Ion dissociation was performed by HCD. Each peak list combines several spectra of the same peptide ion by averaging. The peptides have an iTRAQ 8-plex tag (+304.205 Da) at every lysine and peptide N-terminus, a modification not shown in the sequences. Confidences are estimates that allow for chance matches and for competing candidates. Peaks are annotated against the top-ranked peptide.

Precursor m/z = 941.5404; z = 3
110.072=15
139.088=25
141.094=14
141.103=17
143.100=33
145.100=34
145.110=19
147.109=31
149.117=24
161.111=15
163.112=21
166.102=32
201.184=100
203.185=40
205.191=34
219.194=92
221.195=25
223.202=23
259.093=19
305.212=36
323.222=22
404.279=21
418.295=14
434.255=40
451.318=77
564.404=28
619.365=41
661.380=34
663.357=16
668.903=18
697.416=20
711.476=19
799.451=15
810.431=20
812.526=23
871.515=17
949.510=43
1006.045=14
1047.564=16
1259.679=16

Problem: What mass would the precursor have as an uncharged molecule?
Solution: The expression (m/z − 1.00728) × 3 evaluates to 2821.599 Da.

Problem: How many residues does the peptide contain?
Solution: Residues: 17.

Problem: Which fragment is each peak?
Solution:
m/z 451.318: y1+ +K
m/z 564.404: y2+ +L
m/z 711.476: y3+ +F
m/z 812.526: y4+ +T
m/z 434.255: b1+ +E
m/z 619.365: b5++
m/z 668.903: b6++ +V
m/z 697.416: b7++ +G
m/z 799.451: b9++ +FG
m/z 949.510: b12++ +AND
m/z 1006.045: b13++ +L
m/z 1047.564: b14-H2O++
m/z 305.212: tag ion

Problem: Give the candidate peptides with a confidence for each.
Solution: {"ELKEEVGFGANDLTFLK": 0.99}

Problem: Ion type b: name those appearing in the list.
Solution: b1, b5, b6, b7, b9, b12 and b13.